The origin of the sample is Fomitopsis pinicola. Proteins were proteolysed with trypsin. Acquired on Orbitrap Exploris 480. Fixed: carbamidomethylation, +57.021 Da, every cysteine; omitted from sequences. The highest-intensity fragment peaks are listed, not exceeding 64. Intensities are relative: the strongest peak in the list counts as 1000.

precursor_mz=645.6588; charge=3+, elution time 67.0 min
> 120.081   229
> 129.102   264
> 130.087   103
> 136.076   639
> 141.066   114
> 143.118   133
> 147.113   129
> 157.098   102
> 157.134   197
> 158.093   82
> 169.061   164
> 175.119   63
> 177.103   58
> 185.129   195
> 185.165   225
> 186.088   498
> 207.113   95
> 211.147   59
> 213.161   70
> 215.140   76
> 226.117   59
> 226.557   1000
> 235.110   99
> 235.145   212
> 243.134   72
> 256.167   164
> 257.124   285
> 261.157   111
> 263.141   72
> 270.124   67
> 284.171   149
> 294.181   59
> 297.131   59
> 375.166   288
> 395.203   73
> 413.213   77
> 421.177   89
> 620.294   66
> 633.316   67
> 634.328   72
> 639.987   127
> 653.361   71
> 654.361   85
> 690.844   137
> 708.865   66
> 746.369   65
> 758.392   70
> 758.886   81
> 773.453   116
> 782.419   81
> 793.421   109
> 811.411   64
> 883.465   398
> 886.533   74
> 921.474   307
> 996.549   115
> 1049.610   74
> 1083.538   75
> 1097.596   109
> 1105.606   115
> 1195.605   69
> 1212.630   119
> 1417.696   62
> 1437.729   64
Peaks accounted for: {"y1": 147.113, "y2": 284.171, "y3": 413.213, "y3++": 207.113, "y5": 654.361, "y6": 782.419, "y7": 883.465, "y8": 996.549, "y9": 1097.596, "y10": 1212.630, "y12++": 708.865, "y13++": 758.392, "b2": 186.088, "b3": 257.124, "y1-H2O": 129.102, "y1-NH3": 130.087, "y3-H2O": 395.203, "y10-NH3": 1195.605, "b2-NH3": 169.061, "a2": 158.093, "precursor-NH3+++": 639.987, "VG internal": 157.098, "TI internal": 215.140, "AY internal": 235.110, "YV-CO internal": 235.145, "IE internal": 243.134, "YV internal": 263.141, "Imm-F": 120.081, "Imm-Y": 136.076}
Matches:
1. ANAYVGFDTITQQIEHK, 0.99
Modified residues: none
Precursor error: +0.6 ppm
Bonds covered: 13 of 16
Precursor neutral mass: 1933.955 Da
Order taken from the database: A1-N2, G6-F7, Q13-I14